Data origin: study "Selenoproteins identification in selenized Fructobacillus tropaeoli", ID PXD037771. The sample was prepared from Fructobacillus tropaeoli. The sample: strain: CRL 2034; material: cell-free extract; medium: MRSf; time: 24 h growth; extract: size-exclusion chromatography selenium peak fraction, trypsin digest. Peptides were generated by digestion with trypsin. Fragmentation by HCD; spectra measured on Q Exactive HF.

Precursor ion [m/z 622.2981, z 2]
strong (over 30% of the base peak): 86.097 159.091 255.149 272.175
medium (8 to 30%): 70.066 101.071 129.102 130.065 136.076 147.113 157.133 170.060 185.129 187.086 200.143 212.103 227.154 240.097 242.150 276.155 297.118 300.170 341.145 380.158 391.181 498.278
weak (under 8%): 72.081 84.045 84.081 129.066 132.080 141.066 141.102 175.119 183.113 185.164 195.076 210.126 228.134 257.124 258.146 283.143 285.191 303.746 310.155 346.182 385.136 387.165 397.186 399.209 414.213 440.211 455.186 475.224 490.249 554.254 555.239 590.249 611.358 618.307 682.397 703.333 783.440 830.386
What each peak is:
m/z 147.113: y1 +K
m/z 276.155: y2 +E
m/z 391.181: y3 +D
m/z 490.249: y4 +V
m/z 618.307: y5 +Q
m/z 830.386: y7 +PD
m/z 300.170: b2 +WI
m/z 414.213: b3 +N
m/z 129.102: y1-H2O
m/z 258.146: y2-H2O
m/z 397.186: b3-NH3
m/z 272.175: a2
m/z 212.103: NP internal
m/z 228.134: IN internal
m/z 341.145: PDQ internal
m/z 440.211: INPD internal
m/z 455.186: NPDQ internal
m/z 555.239: PDQVD internal
m/z 70.066: immonium P
m/z 72.081: immonium V
m/z 84.045: immonium E-H2O
m/z 84.081: immonium K-NH3
m/z 86.097: immonium L/I
m/z 101.071: immonium Q
m/z 159.091: immonium W
First choice: WINPDQVDEK (0.90)
Molecular formula: C55H82N14O19
Calculated monoisotopic mass: 1242.5881 Da
Precursor error: -5.2 ppm
Explained intensity: 54%
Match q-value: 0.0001
From protein: Peptide chain release factor 3 (prfC, A0A3F3HHJ4)
Observed mass: 1242.582 Da
Residues whose order the peaks leave open: W1-I2, P4-D5
Likely also present: ALGAQVLDENGR (2+, m/z 621.82): y1 175.119, b2 185.129, b3 242.150, y3 346.182, y4 475.224, y5 590.249, y6 703.333